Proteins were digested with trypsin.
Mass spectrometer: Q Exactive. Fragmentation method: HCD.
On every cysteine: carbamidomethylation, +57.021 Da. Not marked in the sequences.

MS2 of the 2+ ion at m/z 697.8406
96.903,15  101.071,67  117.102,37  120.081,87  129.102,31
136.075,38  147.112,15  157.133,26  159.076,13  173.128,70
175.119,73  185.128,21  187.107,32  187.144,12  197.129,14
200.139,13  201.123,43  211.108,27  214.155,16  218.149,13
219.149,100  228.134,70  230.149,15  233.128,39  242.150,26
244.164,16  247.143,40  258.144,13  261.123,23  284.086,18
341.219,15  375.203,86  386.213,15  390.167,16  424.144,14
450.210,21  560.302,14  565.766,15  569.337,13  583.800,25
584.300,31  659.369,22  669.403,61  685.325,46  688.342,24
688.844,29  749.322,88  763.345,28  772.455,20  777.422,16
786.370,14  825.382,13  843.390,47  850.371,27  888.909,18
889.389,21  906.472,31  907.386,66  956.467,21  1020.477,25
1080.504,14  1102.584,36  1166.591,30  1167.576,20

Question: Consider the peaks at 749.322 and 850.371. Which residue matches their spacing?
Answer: Spacing 101.049 -> threonine (T), residue mass 101.048.

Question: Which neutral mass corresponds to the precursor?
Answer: Neutral mass: 1393.667 Da; formula: (m/z − 1.00728) × 2.

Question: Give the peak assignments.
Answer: {"y1 +R": 175.119, "y4 +AGM[Oxidation]": 450.210, "y7 +PSD": 749.322, "y8 +T": 850.371, "y9 +G": 907.386, "y10 +L": 1020.477, "b2 +FV": 247.143, "b3 +Q": 375.203, "y4-CH4SO": 386.213, "y7-CH4SO": 685.325, "y8-CH4SO": 786.370, "y9-CH4SO": 843.390, "y9-H2O": 889.389, "y11-H2O++": 565.766, "a2": 219.149, "internal VQL": 341.219, "immonium Q": 101.071, "immonium F": 120.081}

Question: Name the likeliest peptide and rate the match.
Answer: FVQLGTPSDAGM[Oxidation]R
Estimated confidence: 99%

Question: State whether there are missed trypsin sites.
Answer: None were missed.